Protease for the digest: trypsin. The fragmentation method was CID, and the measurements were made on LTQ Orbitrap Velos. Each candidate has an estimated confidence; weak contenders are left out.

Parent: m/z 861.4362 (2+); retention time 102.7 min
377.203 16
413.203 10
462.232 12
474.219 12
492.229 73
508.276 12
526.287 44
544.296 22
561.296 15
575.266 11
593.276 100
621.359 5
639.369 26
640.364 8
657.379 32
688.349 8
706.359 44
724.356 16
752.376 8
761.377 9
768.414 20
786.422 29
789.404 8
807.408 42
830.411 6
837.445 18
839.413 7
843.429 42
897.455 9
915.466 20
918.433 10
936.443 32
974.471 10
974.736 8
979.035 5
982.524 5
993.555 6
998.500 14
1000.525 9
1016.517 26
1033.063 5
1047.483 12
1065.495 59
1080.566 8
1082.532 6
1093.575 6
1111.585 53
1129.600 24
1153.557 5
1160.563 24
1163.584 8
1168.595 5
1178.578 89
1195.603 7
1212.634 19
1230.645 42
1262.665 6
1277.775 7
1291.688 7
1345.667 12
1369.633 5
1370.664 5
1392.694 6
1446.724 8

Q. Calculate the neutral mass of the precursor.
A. Evaluating 2 × (m/z − 1.00728) gives 1720.858 Da.

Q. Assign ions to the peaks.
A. 377.203 y3; 413.203 b4-H2O; 474.219 y4-H2O; 492.229 y4; 526.287 b5-H2O; 544.296 b5; 575.266 y5-H2O; 593.276 y5; 639.369 b6-H2O; 657.379 b6; 688.349 y6-H2O; 706.359 y6; 752.376 y13-H2O++; 761.377 y13++; 768.414 b7-H2O; 786.422 b7; 789.404 y7-H2O; 807.408 y7; 897.455 b8-H2O; 915.466 b8; 918.433 y8-H2O; 936.443 y8; 998.500 b9-H2O; 1016.517 b9; 1047.483 y9-H2O; 1065.495 y9; 1111.585 b10-H2O; 1129.600 b10; 1160.563 y10-H2O; 1178.578 y10; 1212.634 b11-H2O; 1230.645 b11; 1345.667 b12; 1392.694 y12; 1446.724 b13

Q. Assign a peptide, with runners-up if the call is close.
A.
1. SLETILEETLTDTQ(deam)K (confidence 95%)

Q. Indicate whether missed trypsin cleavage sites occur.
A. None.

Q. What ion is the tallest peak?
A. Ion y5 is the peak at m/z 593.276: the last 5 residues (TDTQK), charge 1+.

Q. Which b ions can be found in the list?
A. b5, b6, b7, b8, b9, b10, b11, b12 and b13.